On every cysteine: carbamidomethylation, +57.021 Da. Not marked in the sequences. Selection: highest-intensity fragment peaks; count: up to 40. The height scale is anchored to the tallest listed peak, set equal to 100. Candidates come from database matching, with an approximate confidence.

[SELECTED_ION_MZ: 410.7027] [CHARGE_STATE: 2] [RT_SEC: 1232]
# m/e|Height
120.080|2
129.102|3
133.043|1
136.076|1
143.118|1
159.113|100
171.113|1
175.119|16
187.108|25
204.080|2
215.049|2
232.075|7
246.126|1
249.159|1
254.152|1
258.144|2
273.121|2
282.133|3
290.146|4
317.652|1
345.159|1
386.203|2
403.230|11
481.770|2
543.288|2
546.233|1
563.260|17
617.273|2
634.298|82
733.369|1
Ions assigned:
175.119	y(1) +R
290.146	y(2) +D
403.230	y(3) +I
563.260	y(4) +C
282.133	y(4)²⁺
634.298	y(5) +A
317.652	y(5)²⁺
733.369	y(6) +V
187.108	b(2) +SV
258.144	b(3) +A
273.121	y(2)-NH3
386.203	y(3)-NH3
546.233	y(4)-NH3
617.273	y(5)-NH3
159.113	a(2)
143.118	VA-CO internal
171.113	VA internal
204.080	AC-CO internal
232.075	AC internal
345.159	ACI internal
133.043	immonium C(cam)
Potential peptides:
#1 SVACIDR (99%)
Mods: only the fixed ones; Elemental formula: C32H57N11O12S; Explained intensity: 95%; Precursor neutral mass: 819.391 Da

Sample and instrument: Sample organism: Dicentrarchus labrax. The study characterises the serum proteome of European sea bass by shotgun proteomics and compares serum from fish vaccinated against red-spotted grouper nervous necrosis nodavirus (RGNNV) with serum from unvaccinated fish. The digesting enzyme was trypsin. Spectra were acquired on Orbitrap Exploris 480.